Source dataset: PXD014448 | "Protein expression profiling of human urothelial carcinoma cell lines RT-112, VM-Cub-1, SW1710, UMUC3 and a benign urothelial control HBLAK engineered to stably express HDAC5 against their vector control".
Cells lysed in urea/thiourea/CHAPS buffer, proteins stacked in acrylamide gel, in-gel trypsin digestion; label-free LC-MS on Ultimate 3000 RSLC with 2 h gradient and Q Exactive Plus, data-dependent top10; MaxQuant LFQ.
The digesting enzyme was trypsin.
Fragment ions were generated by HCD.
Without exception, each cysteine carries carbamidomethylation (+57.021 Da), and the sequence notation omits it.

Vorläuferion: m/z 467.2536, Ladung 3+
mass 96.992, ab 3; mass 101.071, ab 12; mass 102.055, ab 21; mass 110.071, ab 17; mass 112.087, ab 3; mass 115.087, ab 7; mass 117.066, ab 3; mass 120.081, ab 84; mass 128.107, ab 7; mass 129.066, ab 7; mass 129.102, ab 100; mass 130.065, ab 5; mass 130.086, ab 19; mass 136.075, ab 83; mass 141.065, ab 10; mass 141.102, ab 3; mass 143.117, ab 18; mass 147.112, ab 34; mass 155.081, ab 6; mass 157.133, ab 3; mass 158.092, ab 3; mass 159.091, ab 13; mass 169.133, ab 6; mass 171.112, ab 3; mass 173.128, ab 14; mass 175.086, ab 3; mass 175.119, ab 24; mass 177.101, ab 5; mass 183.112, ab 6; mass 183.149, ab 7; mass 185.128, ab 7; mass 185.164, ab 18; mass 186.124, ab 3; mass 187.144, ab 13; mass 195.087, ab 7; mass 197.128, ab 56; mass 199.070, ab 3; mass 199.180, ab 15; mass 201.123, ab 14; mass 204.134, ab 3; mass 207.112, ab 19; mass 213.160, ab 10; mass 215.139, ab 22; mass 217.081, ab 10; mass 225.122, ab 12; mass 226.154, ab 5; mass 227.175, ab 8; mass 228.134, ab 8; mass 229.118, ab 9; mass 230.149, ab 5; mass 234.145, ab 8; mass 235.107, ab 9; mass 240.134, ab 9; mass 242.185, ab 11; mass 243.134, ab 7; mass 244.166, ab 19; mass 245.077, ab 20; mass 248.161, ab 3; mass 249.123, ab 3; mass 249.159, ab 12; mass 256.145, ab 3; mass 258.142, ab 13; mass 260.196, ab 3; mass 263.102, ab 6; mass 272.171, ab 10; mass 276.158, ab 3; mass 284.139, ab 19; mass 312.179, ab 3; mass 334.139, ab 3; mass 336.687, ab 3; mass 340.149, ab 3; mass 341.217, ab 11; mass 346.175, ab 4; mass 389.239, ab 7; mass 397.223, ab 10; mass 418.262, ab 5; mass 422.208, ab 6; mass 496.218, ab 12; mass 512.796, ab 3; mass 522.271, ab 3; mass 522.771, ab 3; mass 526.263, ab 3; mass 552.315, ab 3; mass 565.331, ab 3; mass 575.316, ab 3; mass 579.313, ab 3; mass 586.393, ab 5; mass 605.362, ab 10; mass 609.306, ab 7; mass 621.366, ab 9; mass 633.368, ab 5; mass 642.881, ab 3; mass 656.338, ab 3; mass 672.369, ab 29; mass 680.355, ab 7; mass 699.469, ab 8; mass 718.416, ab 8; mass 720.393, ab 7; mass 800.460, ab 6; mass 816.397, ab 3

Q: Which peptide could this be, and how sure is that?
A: ELDELKPWIEK, 99%

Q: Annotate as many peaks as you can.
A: 102.055: a1+; 129.102: y1-H2O+; 130.086: y1-NH3+; 147.112: y1+; 159.091: imm W; 215.139: a2+; 225.122: b2-H2O+; 243.134: b2+; 258.142: y2-H2O+; 276.158: y2+; 336.687: y5++; 340.149: b3-H2O+; 389.239: y3+; 512.796: y8-H2O++; 575.316: y4+; 579.313: y9++; 672.369: y5+; 800.460: y6+